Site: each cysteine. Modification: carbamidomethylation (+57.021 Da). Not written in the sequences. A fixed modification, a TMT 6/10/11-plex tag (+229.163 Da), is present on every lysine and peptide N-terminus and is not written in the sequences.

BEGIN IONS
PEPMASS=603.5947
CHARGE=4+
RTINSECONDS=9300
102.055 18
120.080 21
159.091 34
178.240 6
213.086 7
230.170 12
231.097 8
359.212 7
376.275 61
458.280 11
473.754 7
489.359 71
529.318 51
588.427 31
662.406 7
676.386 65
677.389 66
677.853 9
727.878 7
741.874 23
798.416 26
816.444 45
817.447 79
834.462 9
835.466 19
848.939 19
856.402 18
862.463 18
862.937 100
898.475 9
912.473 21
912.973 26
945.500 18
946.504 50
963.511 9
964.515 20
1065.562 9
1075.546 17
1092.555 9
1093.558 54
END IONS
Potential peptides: {"YSNFDILRDELEVVLK": "90%"}
Mods: only the fixed ones
Mass error: -0.7 ppm
Share of listed intensity explained: 39%
Bond coverage: 7 of 15
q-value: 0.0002
From protein: Neprilysin (MME, A0ABI7WS94)
Protein positions: 103-118
Protein's organism: Felis catus
Observed mass: 2410.350 Da
Matched peaks: immonium E 102.055, immonium F 120.080, cleaved tag 230.170, y1 376.275, y2 489.359, y3 588.427, b10^2 741.874, b11^2 798.416, b5 856.402, b12^2 862.937, b13^2 912.473, b13^2+i 912.973

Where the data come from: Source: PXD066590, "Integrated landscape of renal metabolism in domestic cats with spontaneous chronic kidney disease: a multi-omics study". organism=Felis catus. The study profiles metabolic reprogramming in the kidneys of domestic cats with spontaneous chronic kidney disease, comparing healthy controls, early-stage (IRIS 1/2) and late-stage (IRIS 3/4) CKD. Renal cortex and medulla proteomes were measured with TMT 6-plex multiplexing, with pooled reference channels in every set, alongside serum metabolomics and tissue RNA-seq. Experimental condition: material: kidney medulla. The proteins had been digested by trypsin. The experiment used Orbitrap Fusion Lumos as its mass spectrometer.